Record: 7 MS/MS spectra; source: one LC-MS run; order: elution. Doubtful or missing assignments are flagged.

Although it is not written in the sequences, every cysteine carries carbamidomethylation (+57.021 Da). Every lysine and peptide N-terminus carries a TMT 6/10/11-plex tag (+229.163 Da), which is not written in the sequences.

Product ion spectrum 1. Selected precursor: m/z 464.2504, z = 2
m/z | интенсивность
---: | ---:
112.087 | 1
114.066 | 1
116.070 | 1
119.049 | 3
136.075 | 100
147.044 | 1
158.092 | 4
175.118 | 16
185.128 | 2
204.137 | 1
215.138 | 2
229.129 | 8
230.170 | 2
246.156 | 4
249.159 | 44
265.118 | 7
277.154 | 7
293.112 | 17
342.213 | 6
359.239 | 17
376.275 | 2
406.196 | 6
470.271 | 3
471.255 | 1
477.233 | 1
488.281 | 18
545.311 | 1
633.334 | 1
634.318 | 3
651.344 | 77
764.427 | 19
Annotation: none
Leading candidate: unknown
Neutral mass: 926.486 Da

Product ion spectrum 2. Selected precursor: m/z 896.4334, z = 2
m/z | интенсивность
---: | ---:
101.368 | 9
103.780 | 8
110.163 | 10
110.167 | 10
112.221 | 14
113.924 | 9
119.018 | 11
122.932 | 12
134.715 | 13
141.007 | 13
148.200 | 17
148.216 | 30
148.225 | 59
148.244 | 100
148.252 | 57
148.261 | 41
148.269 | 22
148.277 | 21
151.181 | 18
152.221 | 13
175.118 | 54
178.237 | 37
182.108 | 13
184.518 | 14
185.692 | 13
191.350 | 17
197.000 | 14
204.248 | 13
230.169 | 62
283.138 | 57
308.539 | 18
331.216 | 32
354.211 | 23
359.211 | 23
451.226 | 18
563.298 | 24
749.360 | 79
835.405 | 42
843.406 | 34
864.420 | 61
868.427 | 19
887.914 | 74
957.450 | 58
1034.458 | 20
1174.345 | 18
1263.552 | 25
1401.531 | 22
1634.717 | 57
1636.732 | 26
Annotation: {"y(1) +R": 175.118, "y(3) +FE": 451.226, "y(6) +PWT": 835.405, "b(1) +E": 359.211, "b(5)": 843.406, "b(6) +N": 957.450, "a(1)": 331.216, "precursor-NH3++": 887.914, "cleaved tag": 230.169}
Leading candidate: EQNNQNPWTFER (0.70) or other (0.30)
Neutral mass: 1790.852 Da

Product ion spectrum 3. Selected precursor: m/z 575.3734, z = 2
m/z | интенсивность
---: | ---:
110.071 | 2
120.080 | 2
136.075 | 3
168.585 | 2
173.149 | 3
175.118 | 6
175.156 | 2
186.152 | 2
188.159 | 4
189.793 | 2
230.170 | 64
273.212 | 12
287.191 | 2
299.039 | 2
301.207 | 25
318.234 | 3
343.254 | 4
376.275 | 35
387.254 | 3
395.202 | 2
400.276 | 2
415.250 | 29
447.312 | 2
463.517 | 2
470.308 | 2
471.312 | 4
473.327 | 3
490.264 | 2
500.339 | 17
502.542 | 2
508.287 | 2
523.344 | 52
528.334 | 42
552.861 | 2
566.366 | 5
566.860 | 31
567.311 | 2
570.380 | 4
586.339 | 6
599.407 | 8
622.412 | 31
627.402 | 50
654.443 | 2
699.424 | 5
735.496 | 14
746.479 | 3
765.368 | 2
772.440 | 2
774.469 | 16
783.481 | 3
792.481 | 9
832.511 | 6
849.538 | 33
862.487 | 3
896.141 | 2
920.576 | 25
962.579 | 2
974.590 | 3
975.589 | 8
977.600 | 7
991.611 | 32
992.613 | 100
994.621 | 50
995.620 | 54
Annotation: none
Leading candidate: none found
Neutral mass: 1148.732 Da

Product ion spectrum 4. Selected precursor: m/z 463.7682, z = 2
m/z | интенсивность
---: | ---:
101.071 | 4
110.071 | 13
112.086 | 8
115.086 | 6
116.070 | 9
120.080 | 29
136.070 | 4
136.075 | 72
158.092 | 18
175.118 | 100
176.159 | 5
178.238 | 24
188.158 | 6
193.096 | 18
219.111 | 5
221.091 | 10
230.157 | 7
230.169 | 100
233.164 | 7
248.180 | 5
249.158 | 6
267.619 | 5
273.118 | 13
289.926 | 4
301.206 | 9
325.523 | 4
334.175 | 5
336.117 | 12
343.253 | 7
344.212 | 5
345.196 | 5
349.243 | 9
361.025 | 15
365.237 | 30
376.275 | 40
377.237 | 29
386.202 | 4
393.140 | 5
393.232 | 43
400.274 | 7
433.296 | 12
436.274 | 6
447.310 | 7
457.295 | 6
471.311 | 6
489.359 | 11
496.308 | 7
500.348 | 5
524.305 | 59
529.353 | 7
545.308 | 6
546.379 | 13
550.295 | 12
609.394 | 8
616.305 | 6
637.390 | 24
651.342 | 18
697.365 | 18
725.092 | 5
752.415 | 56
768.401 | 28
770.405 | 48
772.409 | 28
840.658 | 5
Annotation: none
Leading candidate: unknown
Neutral mass: 925.522 Da

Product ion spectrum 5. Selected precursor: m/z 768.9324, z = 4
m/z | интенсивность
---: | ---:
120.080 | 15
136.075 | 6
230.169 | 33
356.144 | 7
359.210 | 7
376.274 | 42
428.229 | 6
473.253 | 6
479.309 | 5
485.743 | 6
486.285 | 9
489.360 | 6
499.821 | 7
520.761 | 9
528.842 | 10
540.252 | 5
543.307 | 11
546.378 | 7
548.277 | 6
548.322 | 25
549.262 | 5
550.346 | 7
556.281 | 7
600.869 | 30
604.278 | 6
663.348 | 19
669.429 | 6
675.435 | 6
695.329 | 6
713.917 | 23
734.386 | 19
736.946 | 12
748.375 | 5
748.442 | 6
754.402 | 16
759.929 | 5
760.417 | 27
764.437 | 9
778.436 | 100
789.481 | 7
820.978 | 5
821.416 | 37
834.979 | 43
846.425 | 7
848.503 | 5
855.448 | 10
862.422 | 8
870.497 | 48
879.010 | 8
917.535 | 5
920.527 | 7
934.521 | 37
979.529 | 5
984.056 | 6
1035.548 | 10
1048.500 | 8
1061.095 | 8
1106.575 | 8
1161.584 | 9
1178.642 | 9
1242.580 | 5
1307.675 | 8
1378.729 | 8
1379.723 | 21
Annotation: none
Leading candidate: no confident match
Neutral mass: 3071.700 Da

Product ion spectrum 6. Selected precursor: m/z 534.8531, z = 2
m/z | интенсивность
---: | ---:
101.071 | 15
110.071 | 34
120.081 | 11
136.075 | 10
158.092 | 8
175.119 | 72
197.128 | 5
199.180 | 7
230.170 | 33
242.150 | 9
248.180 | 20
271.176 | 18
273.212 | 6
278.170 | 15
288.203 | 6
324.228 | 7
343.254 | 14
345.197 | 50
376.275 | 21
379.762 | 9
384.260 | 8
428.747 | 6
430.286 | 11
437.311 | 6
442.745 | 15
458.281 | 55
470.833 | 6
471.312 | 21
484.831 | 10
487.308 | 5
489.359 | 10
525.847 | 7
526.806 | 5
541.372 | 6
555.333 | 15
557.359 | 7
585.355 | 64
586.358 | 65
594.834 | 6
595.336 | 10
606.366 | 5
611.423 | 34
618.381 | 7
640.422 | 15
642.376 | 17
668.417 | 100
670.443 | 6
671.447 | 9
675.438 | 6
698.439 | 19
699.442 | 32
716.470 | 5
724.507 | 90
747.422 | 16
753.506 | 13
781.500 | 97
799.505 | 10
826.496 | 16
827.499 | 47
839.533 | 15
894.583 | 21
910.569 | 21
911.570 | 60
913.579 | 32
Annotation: none
Leading candidate: none found
Neutral mass: 1067.692 Da

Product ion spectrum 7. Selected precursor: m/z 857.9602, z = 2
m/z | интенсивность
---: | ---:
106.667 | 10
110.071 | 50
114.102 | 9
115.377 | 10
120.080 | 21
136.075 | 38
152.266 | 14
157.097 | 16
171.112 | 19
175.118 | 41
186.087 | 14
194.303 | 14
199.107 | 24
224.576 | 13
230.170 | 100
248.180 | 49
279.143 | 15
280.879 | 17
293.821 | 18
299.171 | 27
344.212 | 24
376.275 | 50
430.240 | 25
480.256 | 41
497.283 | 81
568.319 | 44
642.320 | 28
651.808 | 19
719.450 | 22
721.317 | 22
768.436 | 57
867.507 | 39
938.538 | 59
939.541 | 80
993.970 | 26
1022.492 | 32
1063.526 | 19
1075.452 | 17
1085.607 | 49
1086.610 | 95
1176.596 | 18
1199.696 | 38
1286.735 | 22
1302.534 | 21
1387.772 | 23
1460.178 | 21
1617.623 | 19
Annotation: none
Leading candidate: unidentified
Neutral mass: 1713.906 Da

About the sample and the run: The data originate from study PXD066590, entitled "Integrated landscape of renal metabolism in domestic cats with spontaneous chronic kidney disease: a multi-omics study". Organism: Felis catus. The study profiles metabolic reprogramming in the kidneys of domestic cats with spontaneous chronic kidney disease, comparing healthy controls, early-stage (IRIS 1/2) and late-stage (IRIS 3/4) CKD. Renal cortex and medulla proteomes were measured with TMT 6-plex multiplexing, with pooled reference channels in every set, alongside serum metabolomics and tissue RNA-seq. Sample details: material: kidney cortex. Protein cleavage by trypsin. Tandem mass spectra were obtained on Orbitrap Fusion Lumos.